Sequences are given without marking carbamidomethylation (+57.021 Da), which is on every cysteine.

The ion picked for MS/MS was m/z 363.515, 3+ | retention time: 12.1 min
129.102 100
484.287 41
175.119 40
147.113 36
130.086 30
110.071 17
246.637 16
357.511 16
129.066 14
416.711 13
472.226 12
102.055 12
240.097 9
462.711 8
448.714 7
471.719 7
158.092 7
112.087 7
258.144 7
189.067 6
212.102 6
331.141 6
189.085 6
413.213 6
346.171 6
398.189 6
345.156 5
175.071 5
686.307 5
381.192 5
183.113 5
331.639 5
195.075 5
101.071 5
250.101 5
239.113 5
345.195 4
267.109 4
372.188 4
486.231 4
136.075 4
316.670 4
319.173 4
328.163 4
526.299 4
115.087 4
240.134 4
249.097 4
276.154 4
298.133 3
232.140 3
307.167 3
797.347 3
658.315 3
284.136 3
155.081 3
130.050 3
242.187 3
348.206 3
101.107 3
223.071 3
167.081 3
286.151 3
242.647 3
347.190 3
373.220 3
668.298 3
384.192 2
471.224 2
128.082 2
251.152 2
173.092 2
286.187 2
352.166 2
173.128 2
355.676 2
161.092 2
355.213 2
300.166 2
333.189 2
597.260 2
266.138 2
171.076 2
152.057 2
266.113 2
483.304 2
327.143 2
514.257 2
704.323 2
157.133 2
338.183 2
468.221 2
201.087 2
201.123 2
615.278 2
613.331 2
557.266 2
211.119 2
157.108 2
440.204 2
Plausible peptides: {"QQAEREAEK": "secure"}
Mods: none; Monoisotopic mass: 1087.5258 Da; Matched intensity: 46%; Protein: Splicing regulator SDE2 (SDE2, Q6IQ49); Location: 124-132; Observed mass: 1087.523 Da; Stretches of unproven order: R5-E6
What each peak is:
  147.113 y1
  276.154 y2
  347.190 y3
  316.670 y5(2+)
  381.192 y6(2+)
  416.711 y7(2+)
  328.163 b3
  471.719 b8(2+)
  129.102 y1-H2O
  130.086 y1-NH3
  258.144 y2-H2O
  372.188 y6-H2O(2+)
  472.226 y8-NH3(2+)
  239.113 b2-H2O
  240.097 b2-NH3
  398.189 b7-H2O(2+)
  462.711 b8-H2O(2+)
  101.071 a1
  300.166 a3
  357.511 prec-H2O(3+)
  486.231 int(AERE)
  101.107 immonium K
  102.055 immonium E
  112.087 immonium R-NH3

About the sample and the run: Sample species: Homo sapiens. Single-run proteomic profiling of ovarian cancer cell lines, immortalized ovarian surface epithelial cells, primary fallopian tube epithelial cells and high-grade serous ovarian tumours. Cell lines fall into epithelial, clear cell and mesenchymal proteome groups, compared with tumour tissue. Recorded for this sample: material: cell line; strain: TYKNUCP. The protein sample was treated with trypsin for digestion. Peptide fragmentation: HCD.